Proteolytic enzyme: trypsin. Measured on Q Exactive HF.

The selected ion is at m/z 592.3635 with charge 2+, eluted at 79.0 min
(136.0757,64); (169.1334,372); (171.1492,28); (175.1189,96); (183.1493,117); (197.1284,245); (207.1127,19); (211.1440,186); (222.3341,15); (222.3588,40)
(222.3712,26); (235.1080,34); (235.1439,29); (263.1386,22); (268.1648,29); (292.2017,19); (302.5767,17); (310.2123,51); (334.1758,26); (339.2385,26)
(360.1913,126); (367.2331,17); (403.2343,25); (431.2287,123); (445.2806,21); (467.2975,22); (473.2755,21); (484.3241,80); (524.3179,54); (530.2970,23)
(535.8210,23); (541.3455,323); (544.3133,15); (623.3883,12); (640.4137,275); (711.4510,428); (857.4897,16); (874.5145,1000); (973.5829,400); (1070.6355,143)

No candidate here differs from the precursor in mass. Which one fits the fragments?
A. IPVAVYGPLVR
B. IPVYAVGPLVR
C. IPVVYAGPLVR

B. For the b and y ions, the match counts are 9 for A, 13 for B and 9 for C.

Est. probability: 99%
What each peak is:
136.0757 immonium Y
169.1334 internal-PV-CO
175.1189 y1
183.1493 a2
197.1284 internal-PV
207.1127 internal-YA-CO
211.1440 b2
235.1080 internal-YA
235.1439 internal-VY-CO
263.1386 internal-VY
268.1648 internal-GPL
292.2017 b3-H2O
310.2123 b3
334.1758 internal-VYA
360.1913 internal-PVY
367.2331 internal-VGPL
431.2287 internal-PVYA
445.2806 a4
467.2975 y4-NH3
473.2755 b4
484.3241 y4
524.3179 y5-NH3
530.2970 internal-PVYAV
535.8210 y10 2+
541.3455 y5
544.3133 b5
623.3883 y6-NH3
640.4137 y6
711.4510 y7
857.4897 y8-NH3
874.5145 y8
973.5829 y9
1070.6355 y10